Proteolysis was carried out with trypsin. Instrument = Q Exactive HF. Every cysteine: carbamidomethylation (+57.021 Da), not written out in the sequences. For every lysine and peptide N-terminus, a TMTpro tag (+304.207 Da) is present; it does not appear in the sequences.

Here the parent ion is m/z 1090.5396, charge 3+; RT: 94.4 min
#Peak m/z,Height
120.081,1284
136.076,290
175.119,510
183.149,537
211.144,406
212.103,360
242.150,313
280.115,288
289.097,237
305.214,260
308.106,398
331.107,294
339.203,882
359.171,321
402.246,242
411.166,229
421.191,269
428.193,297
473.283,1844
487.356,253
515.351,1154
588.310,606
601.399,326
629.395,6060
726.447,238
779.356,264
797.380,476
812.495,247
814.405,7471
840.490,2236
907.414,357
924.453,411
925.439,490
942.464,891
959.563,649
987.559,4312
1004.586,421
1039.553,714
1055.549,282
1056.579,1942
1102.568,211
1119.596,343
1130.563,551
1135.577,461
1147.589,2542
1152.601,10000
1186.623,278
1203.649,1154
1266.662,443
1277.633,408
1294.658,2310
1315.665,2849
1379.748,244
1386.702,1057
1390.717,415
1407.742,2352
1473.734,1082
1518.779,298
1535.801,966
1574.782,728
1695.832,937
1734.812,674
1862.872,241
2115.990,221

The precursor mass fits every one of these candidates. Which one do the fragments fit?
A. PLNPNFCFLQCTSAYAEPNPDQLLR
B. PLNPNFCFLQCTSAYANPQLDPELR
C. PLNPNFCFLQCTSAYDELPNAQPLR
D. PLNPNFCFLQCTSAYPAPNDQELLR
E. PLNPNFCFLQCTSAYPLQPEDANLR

E. Ion matches (b and y): 18 for A, 18 for B, 18 for C, 19 for D and 24 for E.

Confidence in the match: high
Ions assigned: y1 = 175.119, y3 = 402.246, y4 = 473.283, y5 = 588.310, y7 = 814.405, y8 = 942.464, y9 = 1055.549, y10 = 1152.601, y11 = 1315.665, y12 = 1386.702, y13 = 1473.734, y14 = 1574.782, y15 = 1734.812, y16 = 1862.872, b2 = 515.351, b3 = 629.395, b4 = 726.447, b5 = 840.490, b6 = 987.559, b7 = 1147.589, b8 = 1294.658, b9 = 1407.742, b10 = 1535.801, b11 = 1695.832, y7-NH3 = 797.380, y8-H2O = 924.453, y8-NH3 = 925.439, y10-NH3 = 1135.577, b7-NH3 = 1130.563, b8-NH3 = 1277.633, b9-NH3 = 1390.717, b10-NH3 = 1518.779, a2 = 487.356, a3 = 601.399, a5 = 812.495, a6 = 959.563, a7 = 1119.596, a8 = 1266.662, a9 = 1379.748, int(PL-CO) = 183.149, int(PL) = 211.144, int(NP) = 212.103, int(LQ) = 242.150, int(QC) = 289.097, int(FC) = 308.106, int(PLQ) = 339.203, int(PNF) = 359.171, int(CFL) = 421.191, int(PNFCFL) = 779.356, imm F = 120.081, imm Y = 136.076, tag ion = 305.214